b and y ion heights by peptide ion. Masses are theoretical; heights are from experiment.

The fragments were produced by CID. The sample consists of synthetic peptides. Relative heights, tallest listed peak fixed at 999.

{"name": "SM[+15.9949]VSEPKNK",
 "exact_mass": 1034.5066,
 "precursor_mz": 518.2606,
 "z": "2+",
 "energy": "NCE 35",
 "mass_to_charge": [147.113,235.075,261.156,308.177,334.143,351.693,388.186,389.251,401.227,421.175,445.208,474.745,486.303,550.218,615.346,647.271,702.378,775.365,801.446,889.408,948.482],
 "height": [4,111,27,3,81,3,30,11,37,16,8,61,999,30,35,7,219,29,241,59,1],
 "ann": ["y1","b2","y2","y5++","b3","y6++","b7++","y3","y7++","b4","b8++","y8++","y4","b5","y5","b6","y6","b7","y7","b8","y8"]}

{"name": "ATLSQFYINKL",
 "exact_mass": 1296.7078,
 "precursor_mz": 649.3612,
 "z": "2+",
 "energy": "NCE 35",
 "mass_to_charge": [286.176,325.697,373.208,374.240,399.231,463.261,487.324,501.267,583.814,613.843,648.335,650.387,797.456,811.398,924.483,925.514,1012.546,1038.526,1125.630,1166.620,1226.678],
 "height": [50,4,178,999,6,29,948,435,705,222,109,164,938,710,793,666,969,667,293,187,2],
 "ann": ["b3","y5++","b4","y3","y6++","y7++","y4","b5","b10++","y10++","b6","y5","y6","b7","b8","y7","y8","b9","y9","b10","y10"]}

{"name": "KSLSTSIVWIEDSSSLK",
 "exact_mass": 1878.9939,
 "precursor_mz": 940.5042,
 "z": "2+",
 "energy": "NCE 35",
 "mass_to_charge": [329.218,347.229,416.250,434.261,517.298,521.293,558.327,582.301,604.330,636.320,680.361,682.359,717.414,723.877,732.883,765.362,767.393,776.399,810.909,816.483,832.941,867.451,876.457,878.447,1002.562,1064.526,1115.646,1163.594,1244.688,1276.678,1359.715,1363.710,1446.747,1464.758,1533.780,1551.790,1620.812,1664.874,1733.896,1751.906],
 "height": [16,33,35,39,84,269,31,21,67,182,41,49,289,41,27,373,65,42,30,438,22,98,171,467,214,999,262,822,107,232,276,305,31,151,34,186,47,73,82,212],
 "ann": ["b3","y3","b4","y4","b5","y5","b10++","y10++","b6","y6","b12++","y12++","b7","b13++","y13++","y7","b14++","y14++","b15++","b8","y15++","b16++","y16++","y8","b9","y9","b10","y10","b11","y11","b12","y12","b13","y13","b14","y14","b15","y15","b16","y16"]}